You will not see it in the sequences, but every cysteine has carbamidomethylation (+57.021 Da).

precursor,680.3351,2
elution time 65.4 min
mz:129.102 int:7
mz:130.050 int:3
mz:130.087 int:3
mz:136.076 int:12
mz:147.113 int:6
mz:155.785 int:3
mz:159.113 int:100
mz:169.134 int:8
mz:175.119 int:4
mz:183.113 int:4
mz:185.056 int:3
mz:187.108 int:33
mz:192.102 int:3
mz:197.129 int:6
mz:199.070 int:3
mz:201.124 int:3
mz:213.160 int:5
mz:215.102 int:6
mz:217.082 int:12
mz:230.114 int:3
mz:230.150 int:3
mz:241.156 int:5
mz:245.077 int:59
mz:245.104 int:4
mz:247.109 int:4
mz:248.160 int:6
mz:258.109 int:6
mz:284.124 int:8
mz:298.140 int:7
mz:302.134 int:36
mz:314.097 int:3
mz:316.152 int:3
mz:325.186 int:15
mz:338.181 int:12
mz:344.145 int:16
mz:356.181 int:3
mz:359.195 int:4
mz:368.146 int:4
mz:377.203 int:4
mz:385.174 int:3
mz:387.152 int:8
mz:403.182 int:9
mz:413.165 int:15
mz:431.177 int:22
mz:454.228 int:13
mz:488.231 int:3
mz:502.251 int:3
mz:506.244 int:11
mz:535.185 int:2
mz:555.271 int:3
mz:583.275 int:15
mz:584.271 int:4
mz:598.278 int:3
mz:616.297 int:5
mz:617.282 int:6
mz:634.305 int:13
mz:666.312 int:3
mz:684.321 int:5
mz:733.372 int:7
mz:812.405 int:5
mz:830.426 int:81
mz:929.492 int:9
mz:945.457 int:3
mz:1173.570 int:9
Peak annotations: 147.11 = y1 +K, 248.16 = y2 +T, 377.20 = y3 +E, 506.24 = y4 +E, 634.31 = y5 +Q, 733.37 = y6 +V, 830.43 = y7 +P, 929.49 = y8 +V, 1173.57 = y10 +DE, 187.11 = b2 +SV, 302.13 = b3 +D, 431.18 = b4 +E, 129.10 = y1-H2O, 130.09 = y1-NH3, 230.15 = y2-H2O, 359.20 = y3-H2O, 488.23 = y4-H2O, 616.30 = y5-H2O, 617.28 = y5-NH3, 284.12 = b3-H2O, 413.17 = b4-H2O, 159.11 = a2, 403.18 = a4, 169.13 = internal VP-CO, 197.13 = internal VP, 215.10 = internal VD, 217.08 = internal DE-CO, 230.11 = internal QE-CO, 245.08 = internal DE, 258.11 = internal QE, 325.19 = internal PVQ, 344.15 = internal VDE, 387.15 = internal QEE, 454.23 = internal PVQE, 583.28 = internal PVQEE, 684.32 = internal PVQEET
Likeliest peptide: SVDEVPVQEETK
Estimated probability: 0.99
Calculated mass: 1358.6565 Da
Mass error: -0.7 ppm
Matched intensity: 83%
Bond coverage: 10 of 11
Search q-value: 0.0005
From protein: Uncharacterized protein (KXV57_007282, A0A8H4I1B5)
Species: Aspergillus fumigatus

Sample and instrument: Sample species: Aspergillus fumigatus CEA10. The sample: strain: CEA10; extract: SDS buffer extract. The proteins underwent trypsin digestion. The instrument was Q Exactive HF.